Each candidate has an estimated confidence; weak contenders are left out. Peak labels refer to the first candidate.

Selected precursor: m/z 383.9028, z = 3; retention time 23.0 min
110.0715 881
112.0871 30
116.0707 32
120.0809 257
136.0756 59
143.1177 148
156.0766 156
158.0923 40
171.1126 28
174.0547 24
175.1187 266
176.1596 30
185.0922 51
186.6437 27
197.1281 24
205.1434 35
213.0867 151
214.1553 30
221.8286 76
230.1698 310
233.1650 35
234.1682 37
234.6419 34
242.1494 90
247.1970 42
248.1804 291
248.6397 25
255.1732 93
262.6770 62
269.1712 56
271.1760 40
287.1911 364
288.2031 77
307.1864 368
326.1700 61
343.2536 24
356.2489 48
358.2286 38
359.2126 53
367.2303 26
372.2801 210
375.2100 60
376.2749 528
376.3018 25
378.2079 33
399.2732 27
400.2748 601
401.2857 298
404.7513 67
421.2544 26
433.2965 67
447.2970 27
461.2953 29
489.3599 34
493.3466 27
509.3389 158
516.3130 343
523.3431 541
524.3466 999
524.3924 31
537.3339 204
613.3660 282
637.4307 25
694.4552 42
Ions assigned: 175.1187: y1 +R; 288.2031: y2 +I; 401.2857: y3 +I; 516.3130: y4 +D; 613.3660: y5 +P; 307.1864: y5^2; 287.1911: b1 +[TMT6plex]-G; 400.2748: b2 +I; 537.3339: b3 +H; 269.1712: b3^2; 375.2100: b5^2 +PD; 158.0923: y1-NH3; 271.1760: y2-NH3; 372.2801: a2; 509.3389: a3; 185.0922: int. PD-CO; 213.0867: int. PD; 326.1700: int. PDI; 110.0715: imm H; 112.0871: imm R-NH3; 230.1698: cleaved tag
Candidate: [TMT6plex]-GIHPDIIR
Probability: 0.99
Mods: a TMT 6/10/11-plex tag on the N-terminus; Monoisotopic mass: 1148.6869 Da; Intensity explained: 53%; Backbone bonds with an ion: 7 of 7; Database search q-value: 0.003; From protein: Ribonuclease Y (rny, A0A6P1ZJR1); Location: 314-321; Protein's organism: Oceanidesulfovibrio marinus; Measured neutral mass: 1148.687 Da

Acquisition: Sample species: Oceanidesulfovibrio marinus. Sample details: run type: fraction series; strain: CS1; material: cells. Proteolysis: trypsin. Fragment spectra were generated by HCD and measured on Q Exactive Plus.